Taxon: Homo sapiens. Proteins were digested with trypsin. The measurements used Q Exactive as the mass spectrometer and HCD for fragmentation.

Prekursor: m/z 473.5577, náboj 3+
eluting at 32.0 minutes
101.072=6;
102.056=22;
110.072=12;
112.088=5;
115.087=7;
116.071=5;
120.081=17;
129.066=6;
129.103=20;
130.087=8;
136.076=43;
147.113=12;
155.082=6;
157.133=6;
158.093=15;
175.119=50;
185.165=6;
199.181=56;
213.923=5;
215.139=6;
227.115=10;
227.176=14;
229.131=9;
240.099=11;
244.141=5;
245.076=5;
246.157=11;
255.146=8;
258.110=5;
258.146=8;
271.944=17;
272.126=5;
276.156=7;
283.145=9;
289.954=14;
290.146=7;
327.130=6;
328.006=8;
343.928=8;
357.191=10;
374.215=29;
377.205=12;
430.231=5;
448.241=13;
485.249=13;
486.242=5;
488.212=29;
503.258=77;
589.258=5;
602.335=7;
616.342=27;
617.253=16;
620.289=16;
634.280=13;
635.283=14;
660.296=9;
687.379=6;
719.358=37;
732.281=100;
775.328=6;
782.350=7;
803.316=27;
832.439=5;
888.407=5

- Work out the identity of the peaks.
  immonium Q 101.072; immonium E 102.056; immonium R-NH3 112.088; y1-NH3 158.093; y1 175.119; b2-NH3 227.115; y2-NH3 229.131; int EQ-H2O 240.099; b2 244.141; int ED 245.076; y2 246.157; int EQ 258.110; y3-NH3 357.191; y3 374.215; y4-H2O 485.249; b4 488.212; y4 503.258; a5 589.258; y5 616.342; b5 617.253; y6 687.379; b6 732.281; a7 775.328; b7 803.316

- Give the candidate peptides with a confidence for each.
  * SREDEDALEQAR 99%

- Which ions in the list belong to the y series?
  y1, y2, y3, y4, y5 and y6.

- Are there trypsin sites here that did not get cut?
  1 missed, following R2.

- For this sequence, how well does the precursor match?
  Compared with the calculated m/z (473.5551), the error amounts to +5.6 ppm.